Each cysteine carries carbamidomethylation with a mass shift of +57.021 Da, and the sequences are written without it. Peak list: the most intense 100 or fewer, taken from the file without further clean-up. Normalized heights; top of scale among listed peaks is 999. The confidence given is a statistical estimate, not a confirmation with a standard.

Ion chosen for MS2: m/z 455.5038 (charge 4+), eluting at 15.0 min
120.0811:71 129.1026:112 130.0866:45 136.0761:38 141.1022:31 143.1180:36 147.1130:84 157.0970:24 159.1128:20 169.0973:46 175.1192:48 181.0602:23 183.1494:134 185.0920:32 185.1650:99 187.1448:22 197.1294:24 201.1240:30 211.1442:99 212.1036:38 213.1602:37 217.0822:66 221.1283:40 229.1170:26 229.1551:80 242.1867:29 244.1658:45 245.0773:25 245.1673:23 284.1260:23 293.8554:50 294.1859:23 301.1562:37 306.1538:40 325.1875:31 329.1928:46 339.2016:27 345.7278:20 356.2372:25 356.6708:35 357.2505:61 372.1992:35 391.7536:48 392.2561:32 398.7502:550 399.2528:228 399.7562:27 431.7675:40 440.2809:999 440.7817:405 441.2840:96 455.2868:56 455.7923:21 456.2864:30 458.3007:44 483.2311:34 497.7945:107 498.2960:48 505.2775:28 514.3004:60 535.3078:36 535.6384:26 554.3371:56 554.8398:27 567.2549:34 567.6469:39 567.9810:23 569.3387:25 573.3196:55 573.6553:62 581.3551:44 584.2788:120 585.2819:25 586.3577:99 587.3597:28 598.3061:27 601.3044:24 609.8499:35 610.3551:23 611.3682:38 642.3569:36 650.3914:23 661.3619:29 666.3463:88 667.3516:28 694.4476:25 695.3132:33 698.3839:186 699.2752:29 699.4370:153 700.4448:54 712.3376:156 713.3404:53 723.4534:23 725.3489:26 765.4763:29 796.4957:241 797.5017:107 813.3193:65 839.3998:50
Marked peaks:
- y_1 +R, 175.1192
- y_3 +PG, 329.1928
- y_6++ +ILR, 356.2372
- y_7++ +A, 391.7536
- y_8++ +P, 440.2809
- y_8+++, 293.8554
- y_9++ +D, 497.7945
- y_10++ +I, 554.3371
- y_14+++, 535.3078
- y_15+++ +N, 573.3196
- b_3 +TNR, 372.1992
- b_5 +PD, 584.2788
- b_6 +Q, 712.3376
- b_6++, 356.6708
- y_5-NH3, 581.3551
- y_7-NH3, 765.4763
- y_8-NH3++, 431.7675
- y_11-NH3++, 609.8499
- b_5-NH3, 567.2549
- b_6-NH3, 695.3132
- internal DPA, 284.1260
- internal NRPD, 483.2311
- y_7++ M+1, 392.2561
- y_8++ M+1, 440.7817
- y_8++ M+2, 441.2840
- y_9++ M+1, 498.2960
- y_14+++ M+1, 535.6384
- y_10++ M+1, 554.8398
- y_15+++ M+1, 573.6553
- b_5 M+1, 585.2819
- y_11-NH3++ M+1, 610.3551
- b_6 M+1, 713.3404
Rank 1: TNRPDQIDPAILRPGR
Conf.: confident
Elemental formula: C77H131N27O24
Matched intensity: 41%
Bond coverage: 11 of 15
Neutral mass: 1817.986 Da
Specificity: one end was not made by the enzyme
Residues the ladder does not order: P4-D5, I11-R13, P14-G15

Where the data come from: The sample was obtained from Saccharomyces cerevisiae. The sample: material: affinity-purified protein complexes from cell lysate; medium: YPD rich medium; time: grown to OD600 1.0; extract: anti-FLAG or IgG bead affinity purification, on-bead trypsin digest. Protease for the digest: trypsin. Fragmentation by HCD; spectra measured on Q Exactive HF.